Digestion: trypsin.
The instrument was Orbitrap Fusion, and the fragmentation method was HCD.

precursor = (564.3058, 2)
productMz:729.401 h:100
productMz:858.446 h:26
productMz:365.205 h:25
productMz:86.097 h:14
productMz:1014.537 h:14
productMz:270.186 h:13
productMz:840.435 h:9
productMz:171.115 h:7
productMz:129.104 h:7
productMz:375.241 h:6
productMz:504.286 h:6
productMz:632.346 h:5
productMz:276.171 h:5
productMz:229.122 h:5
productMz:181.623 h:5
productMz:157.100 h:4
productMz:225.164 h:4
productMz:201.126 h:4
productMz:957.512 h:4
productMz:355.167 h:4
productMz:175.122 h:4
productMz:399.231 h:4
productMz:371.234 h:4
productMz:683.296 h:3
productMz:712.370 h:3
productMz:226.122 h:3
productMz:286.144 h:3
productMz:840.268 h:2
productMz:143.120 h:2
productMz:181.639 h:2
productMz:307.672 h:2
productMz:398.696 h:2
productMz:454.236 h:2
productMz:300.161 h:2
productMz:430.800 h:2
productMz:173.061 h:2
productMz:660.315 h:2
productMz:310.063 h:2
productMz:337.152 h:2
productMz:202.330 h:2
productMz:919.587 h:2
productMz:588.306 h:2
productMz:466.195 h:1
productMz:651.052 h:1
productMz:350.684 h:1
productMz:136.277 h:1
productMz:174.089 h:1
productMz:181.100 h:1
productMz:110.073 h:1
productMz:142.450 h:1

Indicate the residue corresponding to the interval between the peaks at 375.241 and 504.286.
Peak-to-peak difference 129.045; matches glutamate (E), residue mass 129.043.

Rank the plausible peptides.
- LGVEPQEVTR | 0.99

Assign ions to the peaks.
L/I immonium = 86.097, int(GV-CO) = 129.104, a2 = 143.120, int(GV) = 157.100, b2 = 171.115, y1 = 175.122, int(VT) = 201.126, int(PQ) = 226.122, int(VE) = 229.122, b3 = 270.186, y2 = 276.171, int(GVE) = 286.144, y5-H2O²⁺ = 307.672, int(EPQ) = 355.167, y6²⁺ = 365.205, a4 = 371.234, y3 = 375.241, b4 = 399.231, int(VEPQ) = 454.236, y4 = 504.286, y5 = 632.346, y6-NH3 = 712.370, y6 = 729.401, y7-H2O = 840.435, y7 = 858.446, y8 = 957.512, y9 = 1014.537

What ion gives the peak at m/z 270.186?
The peak at m/z 270.186 is assigned to b3, which represents the first 3 residues (LGV), charge 1+.

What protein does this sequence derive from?
Cryptochrome DASH, chloroplastic/mitochondrial (CRYD, Q84KJ5), residues 279 to 288 (not unique: other genes encoding it, 2).

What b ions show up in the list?
b2, b3 and b4.

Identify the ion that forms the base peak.
The peak at m/z 729.401 is y6: the last 6 residues (PQEVTR), charge 1+.